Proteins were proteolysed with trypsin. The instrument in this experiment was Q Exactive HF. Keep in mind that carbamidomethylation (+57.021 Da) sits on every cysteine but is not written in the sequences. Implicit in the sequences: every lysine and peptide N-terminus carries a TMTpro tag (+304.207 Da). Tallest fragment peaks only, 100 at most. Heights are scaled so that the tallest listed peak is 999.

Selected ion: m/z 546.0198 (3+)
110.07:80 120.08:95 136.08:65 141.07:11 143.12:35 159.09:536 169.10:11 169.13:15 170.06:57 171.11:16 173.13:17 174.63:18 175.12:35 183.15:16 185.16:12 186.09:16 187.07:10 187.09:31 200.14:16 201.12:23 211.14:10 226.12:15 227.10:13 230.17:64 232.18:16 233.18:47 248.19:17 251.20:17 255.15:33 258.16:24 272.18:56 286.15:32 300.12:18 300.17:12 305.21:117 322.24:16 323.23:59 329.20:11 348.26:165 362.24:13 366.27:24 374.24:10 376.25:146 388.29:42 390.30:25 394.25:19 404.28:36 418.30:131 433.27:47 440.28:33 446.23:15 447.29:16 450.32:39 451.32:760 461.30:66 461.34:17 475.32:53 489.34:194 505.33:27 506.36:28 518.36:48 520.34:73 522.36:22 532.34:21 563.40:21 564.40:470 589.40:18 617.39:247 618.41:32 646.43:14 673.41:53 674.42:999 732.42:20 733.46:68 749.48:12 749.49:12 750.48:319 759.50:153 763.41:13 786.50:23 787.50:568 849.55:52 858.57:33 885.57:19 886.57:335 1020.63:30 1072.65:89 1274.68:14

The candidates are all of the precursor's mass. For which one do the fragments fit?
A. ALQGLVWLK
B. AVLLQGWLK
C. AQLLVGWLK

ALQGLVWLK, choice A.

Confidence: secure, 99%
Matched peaks: b4 (674.42), y1 (451.32), b5 (787.50), Imm-W (159.09), y2 (564.40), b6 (886.57), y3 (750.48), b3 (617.39), b2 (489.34), a1 (348.26), a5 (759.50), b1 (376.25), whole tag (305.21), b7 (1072.65), y3-NH3 (733.46), WL-CO internal (272.18), y4 (849.55), GL-CO internal (143.12), a6 (858.57), VW internal (286.15), VW-CO internal (258.16), a3 (589.40), a2 (461.34), GL internal (171.11), QG internal (186.09), WL internal (300.17)